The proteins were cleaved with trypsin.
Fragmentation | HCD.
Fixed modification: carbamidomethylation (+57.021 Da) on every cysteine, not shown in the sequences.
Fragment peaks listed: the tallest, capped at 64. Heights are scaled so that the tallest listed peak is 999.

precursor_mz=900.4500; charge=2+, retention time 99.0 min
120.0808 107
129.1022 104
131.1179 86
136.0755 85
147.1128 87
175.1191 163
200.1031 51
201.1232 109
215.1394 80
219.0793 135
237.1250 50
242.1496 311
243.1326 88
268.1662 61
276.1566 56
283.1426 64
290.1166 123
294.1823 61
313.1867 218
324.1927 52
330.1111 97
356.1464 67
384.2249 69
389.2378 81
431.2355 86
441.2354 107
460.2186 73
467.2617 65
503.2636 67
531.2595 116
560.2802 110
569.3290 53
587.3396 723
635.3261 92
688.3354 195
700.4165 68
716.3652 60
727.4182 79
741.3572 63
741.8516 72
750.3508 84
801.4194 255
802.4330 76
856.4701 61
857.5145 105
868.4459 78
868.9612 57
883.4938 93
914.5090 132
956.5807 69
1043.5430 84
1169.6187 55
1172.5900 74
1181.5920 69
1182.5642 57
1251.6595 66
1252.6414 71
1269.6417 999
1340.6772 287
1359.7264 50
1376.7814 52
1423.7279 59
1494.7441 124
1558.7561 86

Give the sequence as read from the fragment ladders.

The precursor at m/z 900.4500, charge 2+, has a neutral mass of 1798.885 Da.

Reading the y ions from the C-terminus, with water plus a proton (19.018) as the start:
y1 175.1191: +156.1013 = R
y3 431.2355: +256.1164 = tentatively Q + Q
y4 560.2802: +129.0447 = E
y5 688.3354: +128.0552 = Q
y6 801.4194: +113.0840 = L/I
y7 914.5090: +113.0896 = L/I
y8 1043.5430: +129.0340 = E
y9 1172.5900: +129.0470 = E
y10 1269.6417: +97.0517 = P
y11 1340.6772: +71.0355 = A
y13 1558.7561: +218.0789 = possibly A + M(+15.99), or M + S (order not shown)
Mass difference, last y ion to MH+: 241.14 = possibly L/I + Q (order not shown)

b series | from N-terminus | start H+ (1.007):
b2 242.1496: +241.1423 = possibly L/I + Q (order not shown)
b3 313.1867: +71.0371 = A
b4 460.2186: +147.0319 = M(+15.99)
b5 531.2595: +71.0409 = A

From these steps alone: [gap 241.1423]AM[Oxidation]APEELLQE[gap 256.1164]R. Any L could be I.

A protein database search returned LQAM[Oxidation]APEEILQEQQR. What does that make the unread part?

- LQ: calculated 241.143, observed 241.1423
- QQ: calculated 256.117, observed 256.1164
Peptide mass: 1798.888 Da (calculated).

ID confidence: confident, 99%
Peak assignments:
m/z 1269.6417: y10
m/z 242.1496: b2
m/z 1340.6772: y11
m/z 801.4194: y6
m/z 313.1867: b3
m/z 688.3354: y5
m/z 175.1191: y1
m/z 219.0793: int. AM[Oxidation]
m/z 914.5090: y7
m/z 1494.7441: y13-CH4SO
m/z 290.1166: int. AM[Oxidation]A
m/z 531.2595: b5
m/z 560.2802: y4
m/z 635.3261: y10(2+)
m/z 243.1326: int. EI
m/z 431.2355: y3
m/z 1558.7561: y13
m/z 1043.5430: y8
m/z 215.1394: int. EI-CO
m/z 868.4459: precursor-CH4SO(2+)
m/z 1172.5900: y9
m/z 460.2186: b4
m/z 356.1464: int. PEE
m/z 503.2636: a5
m/z 467.2617: b5-CH4SO
m/z 200.1031: int. QA